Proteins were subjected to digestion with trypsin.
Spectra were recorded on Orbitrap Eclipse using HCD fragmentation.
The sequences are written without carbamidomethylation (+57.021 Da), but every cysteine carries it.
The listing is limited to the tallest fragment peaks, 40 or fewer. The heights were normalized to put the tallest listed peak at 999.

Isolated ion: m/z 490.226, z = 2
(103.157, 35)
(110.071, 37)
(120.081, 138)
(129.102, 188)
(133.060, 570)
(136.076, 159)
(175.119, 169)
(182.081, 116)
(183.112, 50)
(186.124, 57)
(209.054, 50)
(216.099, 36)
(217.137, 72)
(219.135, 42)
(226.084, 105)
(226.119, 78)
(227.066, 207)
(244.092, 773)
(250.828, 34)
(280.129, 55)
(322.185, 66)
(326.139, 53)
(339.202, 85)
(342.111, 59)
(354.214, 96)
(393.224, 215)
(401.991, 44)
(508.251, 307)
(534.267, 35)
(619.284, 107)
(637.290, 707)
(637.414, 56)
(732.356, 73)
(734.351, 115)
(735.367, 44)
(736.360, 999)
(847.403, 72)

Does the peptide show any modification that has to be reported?
Modifications to report: none.

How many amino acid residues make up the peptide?
Residue count: 8.

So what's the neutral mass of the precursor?
978.437 Da, the result of (m/z minus 1.00728) times 2.

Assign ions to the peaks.
175.119 y1 +R, 322.185 y2 +F, 393.224 y3 +A, 508.251 y4 +D, 637.290 y5 +E, 736.360 y6 +V, 244.092 b2 +DQ, 619.284 y5-H2O, 847.403 y7-NH3, 226.084 b2-H2O, 227.066 b2-NH3, 326.139 b3-NH3, 216.099 a2, 120.081 imm. F

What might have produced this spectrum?
- DQVEDAFR [high]

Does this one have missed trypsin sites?
The peptide contains none.

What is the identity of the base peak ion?
What appears at m/z 736.360 is y6, namely the last 6 residues (VEDAFR), charge 1+.